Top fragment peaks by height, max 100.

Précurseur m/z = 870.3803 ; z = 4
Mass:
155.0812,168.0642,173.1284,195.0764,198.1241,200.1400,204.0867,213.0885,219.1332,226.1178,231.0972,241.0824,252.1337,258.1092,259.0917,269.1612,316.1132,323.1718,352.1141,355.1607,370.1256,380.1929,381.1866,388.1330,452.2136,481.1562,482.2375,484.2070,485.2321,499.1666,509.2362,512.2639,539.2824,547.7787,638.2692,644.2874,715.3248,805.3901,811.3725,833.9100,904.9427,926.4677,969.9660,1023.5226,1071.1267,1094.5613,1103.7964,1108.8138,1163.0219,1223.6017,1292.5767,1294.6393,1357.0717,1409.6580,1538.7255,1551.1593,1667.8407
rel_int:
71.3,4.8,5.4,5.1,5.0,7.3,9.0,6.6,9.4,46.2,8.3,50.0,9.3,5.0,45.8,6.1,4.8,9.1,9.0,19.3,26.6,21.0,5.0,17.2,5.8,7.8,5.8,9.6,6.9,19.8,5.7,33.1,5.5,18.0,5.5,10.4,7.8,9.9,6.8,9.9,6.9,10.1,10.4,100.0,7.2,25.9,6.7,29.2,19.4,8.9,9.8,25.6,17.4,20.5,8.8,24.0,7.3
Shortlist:
1. GPPQEEEEEEEEEEAAKEDAEAPGIRDHESL (confidence 99%)
Modifications: none; Matched intensity: 77%; Cleavages seen: 17 of 30; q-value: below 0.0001; Order taken from the database: G1-P2, G24-D27, H28-E29, S30-L31
Peaks accounted for:
* 155.0812 = b2
* 198.1241 = internal-PQ-CO
* 200.1400 = internal-AK
* 219.1332 = y2
* 226.1178 = internal-PQ
* 231.0972 = internal-EE-CO
* 241.0824 = internal-EE-H2O
* 252.1337 = b3
* 258.1092 = internal-QE
* 259.0917 = internal-EE
* 316.1132 = internal-EDA
* 323.1718 = internal-PPQ
* 355.1607 = internal-PQE
* 370.1256 = internal-EEE-H2O
* 380.1929 = b4
* 388.1330 = internal-EEE
* 452.2136 = internal-PPQE
* 484.2070 = internal-PQEE
* 485.2321 = y4
* 509.2362 = b5
* 512.2639 = y9^2
* 547.7787 = y10^2
* 638.2692 = b6
* 833.9100 = y15^2
* 904.9427 = y17^2
* 926.4677 = y8
* 1023.5226 = y9
* 1094.5613 = y10
* 1108.8138 = y29^3
* 1163.0219 = y21^2
* 1223.6017 = y11
* 1294.6393 = y12
* 1409.6580 = y13
* 1538.7255 = y14

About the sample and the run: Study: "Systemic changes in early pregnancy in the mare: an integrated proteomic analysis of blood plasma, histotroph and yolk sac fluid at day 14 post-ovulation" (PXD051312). Sample: Equus caballus. Digested with trypsin. Fragmentation type: HCD.